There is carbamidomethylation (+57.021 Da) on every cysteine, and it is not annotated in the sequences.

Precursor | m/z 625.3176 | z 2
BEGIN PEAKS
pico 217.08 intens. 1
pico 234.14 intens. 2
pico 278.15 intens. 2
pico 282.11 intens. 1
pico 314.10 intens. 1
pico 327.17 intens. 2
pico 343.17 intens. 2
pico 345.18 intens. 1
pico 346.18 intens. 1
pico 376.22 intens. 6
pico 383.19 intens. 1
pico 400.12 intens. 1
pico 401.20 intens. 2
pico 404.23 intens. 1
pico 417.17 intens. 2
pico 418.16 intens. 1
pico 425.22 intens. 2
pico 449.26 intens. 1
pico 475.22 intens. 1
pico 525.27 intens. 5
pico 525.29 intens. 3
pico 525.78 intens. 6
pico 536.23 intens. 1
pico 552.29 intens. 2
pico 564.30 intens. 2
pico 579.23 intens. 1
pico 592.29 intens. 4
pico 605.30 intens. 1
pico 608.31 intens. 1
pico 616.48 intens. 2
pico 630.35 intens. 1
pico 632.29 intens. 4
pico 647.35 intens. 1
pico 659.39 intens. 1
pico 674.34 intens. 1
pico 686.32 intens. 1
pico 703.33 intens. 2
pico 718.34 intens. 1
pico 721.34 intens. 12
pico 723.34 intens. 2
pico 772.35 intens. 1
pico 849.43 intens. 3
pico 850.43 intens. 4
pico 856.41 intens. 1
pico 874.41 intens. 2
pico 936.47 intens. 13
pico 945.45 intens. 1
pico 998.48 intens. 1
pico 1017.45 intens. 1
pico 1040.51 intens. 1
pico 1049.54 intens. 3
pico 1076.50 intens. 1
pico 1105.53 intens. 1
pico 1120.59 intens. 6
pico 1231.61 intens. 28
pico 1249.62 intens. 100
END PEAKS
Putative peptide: EALSKETDAASK [confident]
Modifications: none
Molecular formula: C51H88N14O22
Calculated mass: 1248.6198 Da
Intensity explained: 68%
Backbone bonds with an ion: 9 of 11
Protein: Chaperone protein ClpB (clpB, Q9A9T4)
Location: 427-438
Organism: Caulobacter vibrioides
Neutral mass: 1248.621 Da
Residues the ladder does not order: T7-D8, S11-K12
Fragment annotation: 234.14 = y(2) +SK, 376.22 = y(4) +AA, 592.29 = y(6) +TD, 721.34 = y(7) +E, 849.43 = y(8) +K, 425.22 = y(8)(2+), 936.47 = y(9) +S, 1049.54 = y(10) +L, 525.27 = y(10)(2+), 1120.59 = y(11) +A, 401.20 = b(4), 874.41 = b(8), 945.45 = b(9) +A, 703.33 = y(7)-18, 552.29 = y(11)-17(2+), 383.19 = b(4)-18, 856.41 = b(8)-18, 998.48 = b(10)-18, 1249.62 = prec, 525.78 = y(10)(2+) iso1

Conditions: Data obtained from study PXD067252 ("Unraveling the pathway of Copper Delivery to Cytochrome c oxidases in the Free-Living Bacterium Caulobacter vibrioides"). Origin (species): Caulobacter vibrioides NA1000. Sample details: strain: NA1000; material: whole cells. The proteins had been digested by trypsin. Spectra were acquired on timsTOF Pro.